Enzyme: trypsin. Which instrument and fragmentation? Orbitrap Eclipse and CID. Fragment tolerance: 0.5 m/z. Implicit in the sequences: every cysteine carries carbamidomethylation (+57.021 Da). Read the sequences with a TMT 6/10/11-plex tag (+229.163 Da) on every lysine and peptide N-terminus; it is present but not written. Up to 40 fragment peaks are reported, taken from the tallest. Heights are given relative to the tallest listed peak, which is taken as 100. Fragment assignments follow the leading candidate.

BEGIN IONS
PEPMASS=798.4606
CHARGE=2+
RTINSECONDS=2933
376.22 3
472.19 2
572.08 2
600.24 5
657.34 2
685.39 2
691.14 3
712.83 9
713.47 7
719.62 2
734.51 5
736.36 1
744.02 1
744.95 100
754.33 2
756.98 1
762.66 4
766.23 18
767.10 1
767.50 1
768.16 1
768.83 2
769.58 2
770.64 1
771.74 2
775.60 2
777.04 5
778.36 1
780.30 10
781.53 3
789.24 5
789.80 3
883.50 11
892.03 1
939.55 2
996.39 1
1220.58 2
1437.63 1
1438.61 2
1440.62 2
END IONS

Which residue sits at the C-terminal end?
K = lysine.

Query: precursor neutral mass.
By the relation M = (m/z − 1.00728) × 2, M is 1594.907 Da.

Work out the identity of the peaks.
376.22,y1 +K
657.34,y4 +GSH
883.50,y6 +PE
472.19,b2 +LE
713.47,b4 +QI
1220.58,b9
685.39,a4

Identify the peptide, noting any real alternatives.
LEQIPEGSHK (confident, 99%)